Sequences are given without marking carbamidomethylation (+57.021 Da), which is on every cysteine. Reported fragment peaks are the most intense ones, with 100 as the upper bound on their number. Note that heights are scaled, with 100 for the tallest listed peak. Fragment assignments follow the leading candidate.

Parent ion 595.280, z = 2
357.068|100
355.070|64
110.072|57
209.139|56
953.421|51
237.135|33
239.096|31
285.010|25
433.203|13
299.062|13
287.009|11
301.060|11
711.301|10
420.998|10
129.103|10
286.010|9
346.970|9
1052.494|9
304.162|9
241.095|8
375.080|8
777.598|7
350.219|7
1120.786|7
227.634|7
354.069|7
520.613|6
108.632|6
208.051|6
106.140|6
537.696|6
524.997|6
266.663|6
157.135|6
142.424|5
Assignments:
imm(H) 110.072
a2 209.139
y7 953.421
b2 237.135
y3 433.203
y5 711.301
y8 1052.494
y2 304.162
b3 350.219
Ranked matches: {"HVLEYN[Deamidated]EER": "99%"}
Molecular formula: C51H76N14O19
Matched intensity: 39%
Source protein: U3 small nucleolar ribonucleoprotein protein IMP3 (IMP3, Q9NV31)
Protein positions: 169-177
Precursor neutral mass: 1188.545 Da
Residues the ladder does not order: Y5-N6, E8-R9

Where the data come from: This sample is of Homo sapiens origin. Sample details: material: cell line. The digestion used trypsin. Fragmentation technique: HCD.